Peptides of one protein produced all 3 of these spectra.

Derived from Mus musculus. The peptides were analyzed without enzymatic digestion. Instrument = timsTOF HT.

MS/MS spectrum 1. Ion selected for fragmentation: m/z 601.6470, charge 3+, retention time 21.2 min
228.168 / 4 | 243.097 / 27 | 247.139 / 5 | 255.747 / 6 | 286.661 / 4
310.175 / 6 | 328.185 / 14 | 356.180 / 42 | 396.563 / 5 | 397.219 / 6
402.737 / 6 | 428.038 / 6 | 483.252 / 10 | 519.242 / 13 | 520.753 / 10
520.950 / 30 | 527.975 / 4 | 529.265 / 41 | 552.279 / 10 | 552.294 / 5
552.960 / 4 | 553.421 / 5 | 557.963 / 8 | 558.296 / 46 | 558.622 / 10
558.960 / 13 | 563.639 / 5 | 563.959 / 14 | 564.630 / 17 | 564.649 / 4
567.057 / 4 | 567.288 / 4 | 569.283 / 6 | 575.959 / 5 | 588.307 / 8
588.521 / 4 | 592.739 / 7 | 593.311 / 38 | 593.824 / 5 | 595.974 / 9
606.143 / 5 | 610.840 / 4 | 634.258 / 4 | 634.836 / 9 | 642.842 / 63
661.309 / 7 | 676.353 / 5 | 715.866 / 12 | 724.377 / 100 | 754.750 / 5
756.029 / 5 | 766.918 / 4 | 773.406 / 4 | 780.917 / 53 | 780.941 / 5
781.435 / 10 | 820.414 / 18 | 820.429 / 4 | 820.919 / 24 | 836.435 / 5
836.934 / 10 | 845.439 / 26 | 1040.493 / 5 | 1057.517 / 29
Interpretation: [+42.0106]-AELYVKPGNKERGWN
Certainty: confident, 99%
Assignments:
243.10: b2
328.19: a3
356.18: b3
397.22: int. KPGN
483.25: y12^3
519.24: b4
520.75: y9-17^2
520.95: y13^3
529.27: y9^2
563.96: y14^3
593.31: y10^2
595.97: precursor-17^3
642.84: y11^2
661.31: y5
715.87: y12-17^2
724.38: y12^2
780.92: y13^2
836.44: y14-18^2
836.93: y14-17^2
845.44: y14^2
1040.49: y9-17
1057.52: y9

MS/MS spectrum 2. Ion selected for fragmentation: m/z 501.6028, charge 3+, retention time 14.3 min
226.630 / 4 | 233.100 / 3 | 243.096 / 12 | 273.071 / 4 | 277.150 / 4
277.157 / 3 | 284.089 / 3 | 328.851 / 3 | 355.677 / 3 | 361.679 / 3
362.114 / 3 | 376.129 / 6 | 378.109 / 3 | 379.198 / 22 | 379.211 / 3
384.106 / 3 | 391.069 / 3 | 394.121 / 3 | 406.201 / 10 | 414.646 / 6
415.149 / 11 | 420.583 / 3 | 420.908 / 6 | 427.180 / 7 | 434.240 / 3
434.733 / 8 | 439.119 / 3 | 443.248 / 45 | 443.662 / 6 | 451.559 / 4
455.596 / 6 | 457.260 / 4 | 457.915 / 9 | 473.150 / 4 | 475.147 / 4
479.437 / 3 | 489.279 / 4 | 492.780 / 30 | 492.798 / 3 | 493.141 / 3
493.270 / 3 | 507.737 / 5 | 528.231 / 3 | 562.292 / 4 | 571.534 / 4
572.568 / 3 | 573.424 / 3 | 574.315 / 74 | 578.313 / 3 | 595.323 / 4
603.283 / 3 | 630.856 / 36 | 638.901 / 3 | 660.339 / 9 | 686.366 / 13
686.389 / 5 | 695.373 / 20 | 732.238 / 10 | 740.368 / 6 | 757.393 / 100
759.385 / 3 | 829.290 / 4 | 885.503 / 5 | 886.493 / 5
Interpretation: [+42.0106]-AELYVKPGNKERG
Certainty: confident, 99%
Assignments:
243.10: b2
379.20: y7^2
420.91: y11^3
434.24: y8-18^2
434.73: y8-17^2
443.25: y8^2
489.28: y4
492.78: y9^2
574.32: y10^2
630.86: y11^2
660.34: y6
686.37: y12-18^2
695.37: y12^2
740.37: y7-17
757.39: y7
885.50: y8

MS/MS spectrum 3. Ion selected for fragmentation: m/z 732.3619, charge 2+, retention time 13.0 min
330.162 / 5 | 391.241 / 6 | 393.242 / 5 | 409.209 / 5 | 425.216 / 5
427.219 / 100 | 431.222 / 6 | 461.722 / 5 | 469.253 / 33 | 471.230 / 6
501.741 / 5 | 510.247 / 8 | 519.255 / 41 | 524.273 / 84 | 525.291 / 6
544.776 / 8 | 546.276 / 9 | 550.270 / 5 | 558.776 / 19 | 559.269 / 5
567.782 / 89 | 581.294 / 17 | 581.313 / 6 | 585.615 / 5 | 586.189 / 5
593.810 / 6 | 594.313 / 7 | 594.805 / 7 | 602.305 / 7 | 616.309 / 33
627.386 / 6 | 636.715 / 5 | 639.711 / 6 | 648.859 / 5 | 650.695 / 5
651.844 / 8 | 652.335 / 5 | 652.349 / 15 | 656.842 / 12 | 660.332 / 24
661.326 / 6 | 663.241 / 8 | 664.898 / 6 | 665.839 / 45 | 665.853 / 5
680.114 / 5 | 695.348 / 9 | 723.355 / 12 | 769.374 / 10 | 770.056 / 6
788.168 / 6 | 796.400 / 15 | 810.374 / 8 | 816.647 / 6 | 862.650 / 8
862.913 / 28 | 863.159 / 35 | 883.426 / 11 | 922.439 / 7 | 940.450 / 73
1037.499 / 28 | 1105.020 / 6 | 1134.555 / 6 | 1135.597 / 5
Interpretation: GSPRAPETSGPPPVD
Certainty: confident, 99%
Assignments:
409.21: y4-18
427.22: y4
461.72: b10-18^2
469.25: b5
510.25: b11-18^2
519.26: b11^2
524.27: y5
558.78: b12-18^2
559.27: b12-17^2
567.78: b12^2
581.29: y6
616.31: b13^2
656.84: b14-18^2
660.33: y13^2
665.84: b14^2
695.35: b7
723.36: precursor-18^2
769.37: y8
796.40: b8
883.43: b9
922.44: b10-18
940.45: b10
1037.50: b11
1134.56: b12

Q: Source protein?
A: Steroid receptor RNA activator 1 (Sra1, Q80VJ2).

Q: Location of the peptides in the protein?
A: AELYVKPGNKERG (2-14), AELYVKPGNKERGWN (2-16), GSPRAPETSGPPPVD (47-61).

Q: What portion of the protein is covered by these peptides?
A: Covered residues: 30/220 (14%).